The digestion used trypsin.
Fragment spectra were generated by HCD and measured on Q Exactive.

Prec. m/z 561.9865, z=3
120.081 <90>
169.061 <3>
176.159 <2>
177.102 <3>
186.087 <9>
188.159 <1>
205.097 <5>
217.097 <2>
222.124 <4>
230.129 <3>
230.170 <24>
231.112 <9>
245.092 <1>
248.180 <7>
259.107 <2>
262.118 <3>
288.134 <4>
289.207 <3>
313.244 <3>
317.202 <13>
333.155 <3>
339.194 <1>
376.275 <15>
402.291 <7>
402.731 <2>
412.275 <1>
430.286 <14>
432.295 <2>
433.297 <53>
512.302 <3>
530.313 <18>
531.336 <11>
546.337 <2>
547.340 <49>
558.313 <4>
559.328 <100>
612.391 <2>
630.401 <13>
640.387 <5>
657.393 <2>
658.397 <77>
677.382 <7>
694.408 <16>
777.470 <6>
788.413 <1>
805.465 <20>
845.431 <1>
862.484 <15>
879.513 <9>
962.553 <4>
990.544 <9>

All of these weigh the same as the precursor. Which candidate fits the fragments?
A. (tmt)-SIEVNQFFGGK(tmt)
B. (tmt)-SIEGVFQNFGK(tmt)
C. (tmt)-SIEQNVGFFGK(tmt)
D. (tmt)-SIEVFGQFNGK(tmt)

Chosen: D ((tmt)-SIEVFGQFNGK(tmt)). b and y ions with a match: 6 for A, 8 for B, 5 for C and 11 for D.

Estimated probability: 99%
Fragment annotation:
376.28	y(1)
433.30	y(2)
547.34	y(3)
694.41	y(4)
317.20	b(1)
430.29	b(2)
559.33	b(3)
658.40	b(4)
805.47	b(5)
862.48	b(6)
990.54	b(7)
530.31	y(3)-NH3
677.38	y(4)-NH3
339.19	y(4)-NH3 2+
412.28	b(2)-H2O
640.39	b(4)-H2O
289.21	a(1)
402.29	a(2)
531.34	a(3)
630.40	a(4)
777.47	a(5)
962.55	a(7)
177.10	int. FG-CO
186.09	int. GQ
205.10	int. FG
262.12	int. FN
333.16	int. FGQ
120.08	imm F
230.17	whole tag